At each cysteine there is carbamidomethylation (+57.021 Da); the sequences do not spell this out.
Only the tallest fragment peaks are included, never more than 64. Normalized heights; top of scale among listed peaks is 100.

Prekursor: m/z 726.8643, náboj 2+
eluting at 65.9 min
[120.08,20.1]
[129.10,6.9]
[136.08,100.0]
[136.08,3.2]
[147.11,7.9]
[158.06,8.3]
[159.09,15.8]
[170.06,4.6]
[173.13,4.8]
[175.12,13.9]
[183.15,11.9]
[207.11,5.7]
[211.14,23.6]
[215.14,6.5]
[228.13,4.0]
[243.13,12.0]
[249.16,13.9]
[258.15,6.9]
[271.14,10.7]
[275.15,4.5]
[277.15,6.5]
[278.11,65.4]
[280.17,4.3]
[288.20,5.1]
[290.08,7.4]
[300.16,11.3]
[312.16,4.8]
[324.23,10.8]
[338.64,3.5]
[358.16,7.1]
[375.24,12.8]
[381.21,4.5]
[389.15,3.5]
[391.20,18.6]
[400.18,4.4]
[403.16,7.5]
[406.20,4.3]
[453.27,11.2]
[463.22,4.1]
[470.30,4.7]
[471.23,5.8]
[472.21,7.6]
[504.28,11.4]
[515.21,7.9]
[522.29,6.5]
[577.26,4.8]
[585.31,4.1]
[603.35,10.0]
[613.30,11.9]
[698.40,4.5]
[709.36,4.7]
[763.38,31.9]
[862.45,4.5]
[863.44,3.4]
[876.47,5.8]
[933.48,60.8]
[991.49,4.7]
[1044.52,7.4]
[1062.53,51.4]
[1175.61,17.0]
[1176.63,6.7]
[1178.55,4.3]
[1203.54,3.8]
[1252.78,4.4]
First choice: [Carbamyl]-AYLEGLCVESLR (99%)
Calculated mass: 1451.7079 Da
Precursor mass error: +4.3 ppm
Neutral mass: 1451.714 Da
Explained peaks:
immonium Y	136.08
y1	175.12
int. LE-CO	215.14
int. LE	243.13
int. YL-CO	249.16
int. YL	277.15
b2	278.11
y2	288.20
int. LEG	300.16
y3	375.24
int. CVE	389.15
b3	391.20
int. YLE	406.20
int. YLEG	463.22
y4	504.28
b5	577.26
y5	603.35
y6	763.38
y8	933.48
y9-H2O	1044.52
y9	1062.53
y10	1175.61

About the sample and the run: Species sampled: Homo sapiens. Sample conditions: clinical group: histologically normal; time: adult; material: monocytes; extract: basic reversed-phase peptide fractionation; method: basic reversed-phase fractionation, LTQ Orbitrap Elite; fraction: 13. The fragmentation method was HCD.